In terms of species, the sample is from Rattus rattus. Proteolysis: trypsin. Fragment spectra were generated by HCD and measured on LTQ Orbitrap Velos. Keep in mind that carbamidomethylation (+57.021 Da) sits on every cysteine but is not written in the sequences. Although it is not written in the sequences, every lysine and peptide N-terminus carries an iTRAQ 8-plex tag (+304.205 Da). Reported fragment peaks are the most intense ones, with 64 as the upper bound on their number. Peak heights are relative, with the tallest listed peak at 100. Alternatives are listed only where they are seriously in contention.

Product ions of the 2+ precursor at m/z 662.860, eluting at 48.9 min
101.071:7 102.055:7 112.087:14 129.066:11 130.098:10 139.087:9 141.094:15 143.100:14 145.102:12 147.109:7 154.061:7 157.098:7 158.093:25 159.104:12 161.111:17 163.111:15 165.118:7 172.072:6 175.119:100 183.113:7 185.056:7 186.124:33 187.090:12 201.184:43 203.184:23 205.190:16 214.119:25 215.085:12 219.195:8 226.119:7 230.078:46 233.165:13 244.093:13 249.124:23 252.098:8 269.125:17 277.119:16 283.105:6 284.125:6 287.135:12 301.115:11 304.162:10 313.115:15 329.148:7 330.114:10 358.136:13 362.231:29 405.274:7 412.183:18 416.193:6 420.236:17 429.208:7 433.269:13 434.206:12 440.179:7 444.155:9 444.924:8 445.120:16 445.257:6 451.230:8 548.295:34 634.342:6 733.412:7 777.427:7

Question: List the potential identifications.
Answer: GADNVIFER, 0.99

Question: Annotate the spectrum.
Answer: 175.119 y1+ | 304.162 y2+ | 451.230 y3+ | 777.427 y6+ | 362.231 b1+ | 433.269 b2+ | 548.295 b3+ | 158.093 y1-NH3+ | 287.135 y2-NH3+ | 434.206 y3-NH3+ | 405.274 a2+ | 301.115 int ADN | 329.148 int DNV | 102.055 imm(E) | 112.087 imm(R-NH3)

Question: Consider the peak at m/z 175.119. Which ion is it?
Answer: That peak, m/z 175.119, is y1+: the last residue (R), charge 1+.

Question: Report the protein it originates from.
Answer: Phospholipid-transporting ATPase (Atp8a2, A0A8I5ZQP3, Rattus norvegicus), residues 593 to 601; number of other genes with the same peptide: 1.